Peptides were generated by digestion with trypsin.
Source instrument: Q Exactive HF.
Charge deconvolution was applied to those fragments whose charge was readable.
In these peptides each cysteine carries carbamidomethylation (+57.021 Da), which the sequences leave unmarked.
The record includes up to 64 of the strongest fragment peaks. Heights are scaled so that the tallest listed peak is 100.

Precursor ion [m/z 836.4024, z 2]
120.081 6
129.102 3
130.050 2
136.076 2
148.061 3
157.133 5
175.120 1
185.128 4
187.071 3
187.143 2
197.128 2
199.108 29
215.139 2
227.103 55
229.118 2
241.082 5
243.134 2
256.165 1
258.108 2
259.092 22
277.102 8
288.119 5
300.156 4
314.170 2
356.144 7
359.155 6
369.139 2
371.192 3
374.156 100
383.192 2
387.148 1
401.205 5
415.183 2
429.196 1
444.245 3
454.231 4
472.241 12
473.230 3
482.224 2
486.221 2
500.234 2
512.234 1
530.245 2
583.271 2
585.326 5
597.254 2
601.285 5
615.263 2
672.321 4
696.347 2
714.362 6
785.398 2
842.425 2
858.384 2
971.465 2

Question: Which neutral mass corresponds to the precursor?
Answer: Taking the proton mass 1.00728 off the m/z and then multiplying by 2 gives 1670.790 Da.

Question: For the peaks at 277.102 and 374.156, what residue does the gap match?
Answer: The gap equals 97.054 and corresponds to proline (P), which has a residue mass of 97.053.

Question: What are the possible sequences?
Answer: AITDAIEAGELDVPEE (99%)

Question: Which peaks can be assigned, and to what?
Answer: 374.156 is y3, 227.103 is internal PE, 199.108 is internal PE-CO, 259.092 is y2-H2O, 472.241 is b5, 277.102 is y2, 356.144 is y3-H2O, 714.362 is b7, 157.133 is a2, 401.205 is b4, 585.326 is b6, 288.119 is internal TDA, 300.156 is internal DAI, 185.128 is b2, 454.231 is b5-H2O, 473.230 is y4, 148.061 is y1, 187.071 is internal DA, 371.192 is internal IEAG, 444.245 is a5, 971.465 is b10, 415.183 is internal GELD, 785.398 is b8, 229.118 is internal LD, 696.347 is b7-H2O, 383.192 is b4-H2O, 197.128 is internal VP, 215.139 is internal IT, 314.170 is internal AIE, 243.134 is internal IE, 187.143 is internal IT-CO, 258.108 is internal EAG, 842.425 is b9, 130.050 is y1-H2O, 387.148 is internal EAGE, 429.196 is internal DAIE

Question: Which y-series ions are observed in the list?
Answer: y1, y2, y3 and y4.

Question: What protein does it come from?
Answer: 60S ribosomal protein L12 (BJF96_g9574, A0A2J8F005), residues 150 to 165.

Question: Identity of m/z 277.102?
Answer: The signal at m/z 277.102 is annotated y2: the last 2 residues (EE), charge 1+.

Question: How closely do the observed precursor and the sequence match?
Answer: +0.9 ppm, based on a calculated m/z of 836.4016.